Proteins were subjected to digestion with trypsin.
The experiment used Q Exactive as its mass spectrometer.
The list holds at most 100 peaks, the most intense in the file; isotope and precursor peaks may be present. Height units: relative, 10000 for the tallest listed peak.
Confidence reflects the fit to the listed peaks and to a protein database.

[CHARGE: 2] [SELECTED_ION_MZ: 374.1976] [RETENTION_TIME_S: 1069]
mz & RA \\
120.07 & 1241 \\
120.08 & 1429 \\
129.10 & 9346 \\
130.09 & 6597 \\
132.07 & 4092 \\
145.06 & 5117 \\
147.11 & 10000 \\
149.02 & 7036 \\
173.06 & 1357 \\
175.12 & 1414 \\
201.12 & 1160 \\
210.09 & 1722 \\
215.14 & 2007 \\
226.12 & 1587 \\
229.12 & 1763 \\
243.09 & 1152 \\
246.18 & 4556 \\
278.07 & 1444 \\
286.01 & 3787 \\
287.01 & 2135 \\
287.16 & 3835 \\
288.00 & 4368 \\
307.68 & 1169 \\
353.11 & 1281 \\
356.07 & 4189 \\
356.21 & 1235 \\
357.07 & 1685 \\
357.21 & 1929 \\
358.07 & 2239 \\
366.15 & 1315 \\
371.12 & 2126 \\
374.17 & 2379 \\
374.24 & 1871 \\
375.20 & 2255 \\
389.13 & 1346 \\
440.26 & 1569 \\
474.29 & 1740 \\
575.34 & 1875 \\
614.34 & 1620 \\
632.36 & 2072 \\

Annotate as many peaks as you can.
147.11	y1+ +K
246.18	y2+ +V
474.29	y4+ +DI
575.34	y5+ +T
632.36	y6+ +G
173.06	b2+ +DG
389.13	b4+ +TD
129.10	y1-H2O+
130.09	y1-NH3+
614.34	y6-H2O+
307.68	y6-H2O++
371.12	b4-H2O+
145.06	a2+

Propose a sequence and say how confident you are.
DGTDIVK
Conf.: secure
Other contenders: none close

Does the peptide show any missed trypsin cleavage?
Zero.